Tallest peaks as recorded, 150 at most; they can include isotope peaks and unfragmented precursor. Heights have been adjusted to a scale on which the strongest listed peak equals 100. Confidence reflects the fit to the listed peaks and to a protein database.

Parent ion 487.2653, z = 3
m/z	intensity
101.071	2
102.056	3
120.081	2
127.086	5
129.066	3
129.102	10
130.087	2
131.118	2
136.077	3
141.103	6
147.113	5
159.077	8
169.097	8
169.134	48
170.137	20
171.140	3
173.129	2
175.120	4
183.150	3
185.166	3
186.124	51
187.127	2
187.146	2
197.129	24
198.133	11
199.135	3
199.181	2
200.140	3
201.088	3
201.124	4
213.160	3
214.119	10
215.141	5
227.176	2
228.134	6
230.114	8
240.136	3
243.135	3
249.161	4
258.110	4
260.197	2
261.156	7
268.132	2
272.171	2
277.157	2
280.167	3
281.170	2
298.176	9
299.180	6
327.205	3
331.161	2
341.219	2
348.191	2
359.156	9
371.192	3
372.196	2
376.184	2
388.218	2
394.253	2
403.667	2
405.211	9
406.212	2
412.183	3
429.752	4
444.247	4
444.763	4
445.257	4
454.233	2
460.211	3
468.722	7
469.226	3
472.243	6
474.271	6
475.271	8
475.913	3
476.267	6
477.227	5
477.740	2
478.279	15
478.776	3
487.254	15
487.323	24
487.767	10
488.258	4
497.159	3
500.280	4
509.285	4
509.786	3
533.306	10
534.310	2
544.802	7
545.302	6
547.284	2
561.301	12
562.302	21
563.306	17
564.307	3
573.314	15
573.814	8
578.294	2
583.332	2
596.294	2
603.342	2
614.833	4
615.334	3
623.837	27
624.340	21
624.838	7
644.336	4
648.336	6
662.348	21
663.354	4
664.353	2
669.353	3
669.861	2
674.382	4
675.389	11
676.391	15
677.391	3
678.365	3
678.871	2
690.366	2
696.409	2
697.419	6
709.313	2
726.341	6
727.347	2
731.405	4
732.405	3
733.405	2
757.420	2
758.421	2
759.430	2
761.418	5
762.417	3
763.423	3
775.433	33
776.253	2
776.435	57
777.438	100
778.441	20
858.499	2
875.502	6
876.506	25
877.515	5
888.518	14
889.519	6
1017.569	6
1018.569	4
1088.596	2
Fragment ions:
147.113 y1
348.191 y4
405.211 y5
533.306 y6
662.348 y7
775.433 y8
388.218 y8^2
888.518 y9
444.763 y9^2
1017.569 y10
509.285 y10^2
1088.596 y11
544.802 y11^2
573.314 y12^2
623.837 y13^2
214.119 b2
129.102 y1-H2O
130.087 y1-NH3
331.161 y4-NH3
644.336 y7-H2O
757.420 y8-H2O
500.280 y10-H2O^2
614.833 y13-H2O^2
648.336 b14-H2O^2
186.124 a2
230.114 internal TGA
258.110 internal GAE
359.156 internal TGAE
371.192 internal GAEL
102.056 imm(E)
187.127 a2+i
406.212 y5+i
509.786 y10^2+i
534.310 y6+i
545.302 y11^2+i
573.814 y12^2+i
615.334 y13-H2O^2+i
624.340 y13^2+i
624.838 y13^2+2i
663.354 y7+i
664.353 y7+2i
758.421 y8-H2O+i
759.430 y8-H2O+2i
889.519 y9+i
1018.569 y10+i
Top hit: NVTGAELIEKGGGSK
Assignment confidence: 99%
Elemental formula: C61H106N18O23
Monoisotopic mass: 1458.7678 Da
Precursor mass error: +4.3 ppm
Explained intensity: 32%
Organism: Methanococcus maripaludis
Precursor neutral mass: 1458.774 Da

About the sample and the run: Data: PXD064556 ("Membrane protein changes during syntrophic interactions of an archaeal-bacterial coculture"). Species in the dataset: Nitratidesulfovibrio vulgaris str. Hildenborough and Methanococcus maripaludis S2. The sample: treatment: monoculture; material: whole cells; medium: CCMA medium, anaerobic, 37 °C; time: stationary phase. Peptides were produced with trypsin as the protease. Peptides were fragmented with HCD and the spectra were recorded on Orbitrap Exploris 480.